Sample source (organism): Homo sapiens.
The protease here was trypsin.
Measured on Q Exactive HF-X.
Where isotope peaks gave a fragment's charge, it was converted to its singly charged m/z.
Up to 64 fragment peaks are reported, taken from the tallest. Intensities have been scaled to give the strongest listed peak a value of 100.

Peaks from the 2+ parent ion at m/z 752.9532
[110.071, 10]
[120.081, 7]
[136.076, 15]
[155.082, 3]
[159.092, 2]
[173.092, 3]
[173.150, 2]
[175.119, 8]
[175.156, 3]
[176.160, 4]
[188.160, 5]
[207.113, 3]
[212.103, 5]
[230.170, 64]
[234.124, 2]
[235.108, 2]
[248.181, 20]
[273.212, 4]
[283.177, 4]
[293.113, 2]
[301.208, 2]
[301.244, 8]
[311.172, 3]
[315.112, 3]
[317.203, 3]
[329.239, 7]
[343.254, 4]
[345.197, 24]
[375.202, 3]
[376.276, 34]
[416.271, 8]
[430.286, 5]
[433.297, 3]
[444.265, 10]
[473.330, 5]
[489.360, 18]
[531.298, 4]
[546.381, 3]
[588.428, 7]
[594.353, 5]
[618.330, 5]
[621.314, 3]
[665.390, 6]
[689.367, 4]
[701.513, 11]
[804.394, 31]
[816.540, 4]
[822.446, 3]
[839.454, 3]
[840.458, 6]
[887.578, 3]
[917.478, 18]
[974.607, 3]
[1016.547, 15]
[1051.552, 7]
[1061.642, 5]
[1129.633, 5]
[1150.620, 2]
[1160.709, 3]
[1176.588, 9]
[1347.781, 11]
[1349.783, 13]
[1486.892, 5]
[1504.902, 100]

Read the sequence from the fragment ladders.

The precursor's neutral mass is 1503.892 Da, given m/z 752.9532 and charge 2+.

y fragments, read from the C-terminus, starting with one water and one proton (19.018):
y1 376.276: +357.258 = K(+229.16)
y2 489.360: +113.084 = L/I
y3 588.428: +99.068 = V
y4 701.513: +113.085 = L/I
y5 816.540: +115.027 = D
y6 887.578: +71.038 = A
y7 974.607: +87.029 = S
y8 1061.642: +87.035 = S
y9 1160.709: +99.067 = V
MH+ exceeds the last y ion by 344.19, corresponding to D with the terminal +229.16

b series | from N-terminus | start H+ (1.007):
b1 345.197: +344.190 = D with the terminal +229.16
b2 444.265: +99.068 = V
b3 531.298: +87.033 = S
b4 618.330: +87.032 = S
b5 689.367: +71.037 = A
b6 804.394: +115.027 = D
b7 917.478: +113.084 = L/I
b8 1016.547: +99.069 = V
b9 1129.633: +113.086 = L/I
Beyond the last b ion, up to the whole peptide (MH+, less water): 357.26 = K(+229.16)

Match: (+229.16)-DVSSADLVIK(+229.16), calculated mass 1503.891 Da. The masses do not tell L from I, so that choice is not read from the ladders.

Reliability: almost certain
What each peak is:
whole tag: 230.170
a1: 317.203
b1: 345.197
y1: 376.276
a2: 416.271
b2: 444.265
y2: 489.360
b3: 531.298
y3: 588.428
b4: 618.330
b5: 689.367
y4: 701.513
b6: 804.394
y5: 816.540
y6: 887.578
b7: 917.478
y7: 974.607
b8: 1016.547
y8: 1061.642
b9: 1129.633
y9: 1160.709
precursor: 1504.902